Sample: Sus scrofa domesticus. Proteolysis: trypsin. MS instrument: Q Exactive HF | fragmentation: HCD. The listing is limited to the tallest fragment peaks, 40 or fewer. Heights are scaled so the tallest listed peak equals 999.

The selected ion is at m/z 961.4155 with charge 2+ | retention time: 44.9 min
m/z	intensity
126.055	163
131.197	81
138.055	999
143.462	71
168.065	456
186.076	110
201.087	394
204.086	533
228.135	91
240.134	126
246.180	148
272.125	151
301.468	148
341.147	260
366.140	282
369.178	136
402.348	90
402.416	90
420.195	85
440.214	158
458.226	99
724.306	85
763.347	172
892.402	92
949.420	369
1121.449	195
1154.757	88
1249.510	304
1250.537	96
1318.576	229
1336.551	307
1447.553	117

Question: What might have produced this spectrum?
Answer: AEASVQSGAGDGEGEESDVK
Confidence: very strong
Not ruled out: none in contention

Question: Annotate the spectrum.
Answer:
201.087: b2
228.135: int(VQ)
246.180: y2
272.125: b3
341.147: b4-H2O
440.214: b5-H2O
458.226: b5
724.306: y15-NH3++
763.347: y7
892.402: y8
949.420: y9
1121.449: y11
1249.510: y13
1336.551: y14
1447.553: y15-NH3

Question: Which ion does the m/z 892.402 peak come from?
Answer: At m/z 892.402 the ion is y8, which denotes the last 8 residues (EGEESDVK), charge 1+.